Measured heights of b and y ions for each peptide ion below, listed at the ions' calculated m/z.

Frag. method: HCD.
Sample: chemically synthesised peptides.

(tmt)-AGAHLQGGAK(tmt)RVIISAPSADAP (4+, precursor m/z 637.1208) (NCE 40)
116.071/100 = y1
187.108/17 = y2
283.666/15 = b4^2+
301.207/7 = b1
340.208/2 = b5^2+
358.229/3 = b2
404.237/2 = b6^2+
429.266/18 = b3
502.640/4 = b11^3+
535.663/4 = b12^3+
561.331/5 = y15^3+
566.325/20 = b4
573.358/9 = b13^3+
611.053/6 = b14^3+
640.063/38 = b15^3+
663.742/42 = b16^3+
679.409/3 = b5
696.093/4 = b17^3+
725.104/21 = b18^3+
748.783/6 = b19^3+
777.464/5 = y13^2+
787.125/79 = b20^3+
802.991/3 = b12^2+
807.467/4 = b6
841.494/5 = y15^2+
859.533/6 = b13^2+
916.075/5 = b14^2+
959.591/6 = b15^2+
995.110/8 = b16^2+
1180.184/3 = b20^2+

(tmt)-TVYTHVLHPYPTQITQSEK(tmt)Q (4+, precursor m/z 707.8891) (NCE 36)
147.076/18 = y1
331.218/7 = b1
416.232/49 = b5^2+
430.286/9 = b2
465.766/35 = b6^2+
480.933/7 = b10^3+
504.334/65 = y2
522.308/26 = b7^2+
546.966/8 = b12^3+
589.652/3 = b13^3+
590.837/79 = b8^2+
593.350/12 = b3
633.377/34 = y3
639.364/15 = b9^2+
694.397/27 = b4
720.409/100 = y4
720.896/75 = b10^2+
769.422/4 = b11^2+
819.946/16 = b12^2+
831.456/48 = b5
848.468/33 = y5
883.975/49 = b13^2+
930.525/32 = b6
940.517/6 = b14^2+
949.515/29 = y6
1043.609/41 = b7
1062.599/4 = y7
1180.668/19 = b8

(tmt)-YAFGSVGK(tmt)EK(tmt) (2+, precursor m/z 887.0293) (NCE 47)
376.276/42 = y1
393.234/100 = b1
464.271/63 = b2
505.318/18 = y2
611.339/18 = b3
668.361/22 = b4
755.393/22 = b5
854.461/3 = b6
862.576/4 = y3
911.482/3 = b7
919.598/11 = y4
1018.666/3 = y5
1162.720/5 = y7
1309.788/3 = y8

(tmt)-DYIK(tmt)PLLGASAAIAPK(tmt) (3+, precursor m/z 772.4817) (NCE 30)
345.197/100 = b1
376.276/29 = y1
473.328/94 = y2
489.805/15 = b4^2+
508.260/5 = b2
544.366/48 = y3
594.873/23 = b6^2+
651.415/32 = b7^2+
657.450/22 = y4
679.926/20 = b8^2+
715.445/31 = b9^2+
728.487/19 = y5
758.961/28 = b10^2+
794.479/51 = b11^2+
799.524/10 = y6
829.998/72 = b12^2+
848.050/5 = y13^2+
886.556/51 = y7
922.058/36 = b14^2+
957.593/5 = y8
986.124/58 = y15^2+
1014.615/12 = y9
1337.835/7 = y12

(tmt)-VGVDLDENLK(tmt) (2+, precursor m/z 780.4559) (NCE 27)
329.239/61 = b1
376.276/50 = y1
386.260/19 = b2
485.328/30 = b3
489.360/15 = y2
600.355/100 = b4
603.403/24 = y3
713.440/11 = b5
732.445/66 = y4
828.466/55 = b6
847.472/15 = y5
957.509/12 = b7
960.556/49 = y6
1071.552/10 = b8
1075.583/18 = y7
1174.652/4 = y8
1184.636/10 = b9
1231.673/31 = y9

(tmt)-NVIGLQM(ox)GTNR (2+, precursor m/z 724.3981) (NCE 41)
175.119/34 = y1
289.162/18 = y2
344.213/100 = b1
390.210/5 = y3
443.282/69 = b2
447.231/22 = y4
556.366/37 = b3
613.387/66 = b4
726.471/36 = b5
854.530/18 = b6
1005.515/1 = y9

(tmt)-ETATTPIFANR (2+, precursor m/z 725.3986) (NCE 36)
175.119/45 = y1
289.162/6 = y2
359.213/58 = b1
360.199/11 = y3
460.260/31 = b2
507.267/13 = y4
531.298/31 = b3
620.352/4 = y5
632.345/42 = b4
717.404/55 = y6
733.393/100 = b5
818.452/18 = y7
830.446/4 = b6
919.500/25 = y8
943.530/47 = b7
990.537/31 = y9
1090.598/14 = b8
1091.584/69 = y10
1161.635/8 = b9
1275.678/16 = b10

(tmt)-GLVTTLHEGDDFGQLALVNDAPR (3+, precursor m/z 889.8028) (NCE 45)
175.119/51 = y1
272.172/30 = y2
287.192/36 = b1
343.209/91 = y3
400.276/93 = b2
476.295/11 = b7^2+
499.344/83 = b3
540.816/8 = b8^2+
569.327/2 = b9^2+
572.279/9 = y5
600.392/81 = b4
626.840/7 = b10^2+
671.347/8 = y6
684.354/11 = b11^2+
701.440/100 = b5
757.888/2 = b12^2+
784.431/9 = y7
786.399/4 = b13^2+
814.524/43 = b6
850.428/2 = b14^2+
855.468/14 = y8
951.582/3 = b7
968.552/7 = y9
1096.611/1 = y10
1153.632/5 = y11
1300.701/4 = y12
1415.728/1 = y13

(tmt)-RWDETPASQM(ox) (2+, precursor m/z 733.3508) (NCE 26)
166.053/32 = y1
294.112/10 = y2
381.144/9 = y3
543.282/12 = b7^2+
549.234/42 = y5
586.799/19 = b8^2+
650.828/100 = b9^2+
687.378/49 = b3
779.324/10 = y7
816.420/23 = b4
917.468/36 = b5
1085.558/29 = b7
1172.590/20 = b8
1300.648/34 = b9

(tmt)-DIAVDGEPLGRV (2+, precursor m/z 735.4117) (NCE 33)
274.187/2 = y2
331.209/3 = y3
345.197/47 = b1
458.281/25 = b2
529.318/28 = b3
541.346/62 = y5
628.387/17 = b4
670.388/2 = y6
676.872/25 = b11^2+
727.410/100 = y7
743.414/89 = b5
800.435/7 = b6
842.437/10 = y8
929.478/40 = b7
941.505/7 = y9
1012.542/12 = y10
1026.531/1 = b8
1125.626/11 = y11
1139.615/3 = b9
1196.636/1 = b10

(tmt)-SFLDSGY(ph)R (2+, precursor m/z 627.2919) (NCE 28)
175.119/12 = y1
317.202/7 = b1
464.271/6 = b2
475.170/2 = y3
562.202/100 = y4
577.355/6 = b3
677.229/5 = y5
692.382/89 = b4
779.414/3 = b5
790.313/4 = y6
836.435/6 = b6
937.382/5 = y7
1079.465/9 = b7

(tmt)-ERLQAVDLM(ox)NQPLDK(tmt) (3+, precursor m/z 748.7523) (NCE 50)
258.161/10 = b2^2+
359.213/12 = b1
376.276/100 = y1
378.732/14 = b4^2+
414.250/10 = b5^2+
463.785/9 = b6^2+
491.303/33 = y2
515.314/11 = b2
521.298/86 = b7^2+
602.334/3 = y8^2+
604.387/19 = y3
628.398/14 = b3
701.440/17 = y4
756.457/9 = b4
827.494/14 = b5
926.562/8 = b6
1041.589/41 = b7
1154.673/3 = b8

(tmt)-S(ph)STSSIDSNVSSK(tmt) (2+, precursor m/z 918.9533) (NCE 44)
376.276/100 = y1
397.169/26 = b1
463.308/81 = y2
550.340/96 = y3
649.408/25 = y4
763.451/12 = y5
850.483/32 = y6
965.510/11 = y7
1078.594/4 = y8

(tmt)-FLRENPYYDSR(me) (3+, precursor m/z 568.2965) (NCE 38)
189.135/10 = y1
276.167/100 = y2
323.716/4 = b3^2+
377.239/6 = b1
388.237/3 = b4^2+
391.194/3 = y3
407.690/4 = y6^2+
445.258/9 = b5^2+
490.323/6 = b2
493.785/5 = b6^2+
554.257/11 = y4
575.316/11 = b7^2+
656.848/5 = b8^2+
663.826/2 = y10^2+
714.361/57 = b9^2+
717.320/7 = y5
757.878/3 = b10^2+
814.373/11 = y6
889.509/1 = b5
928.416/2 = y7
1057.458/2 = y8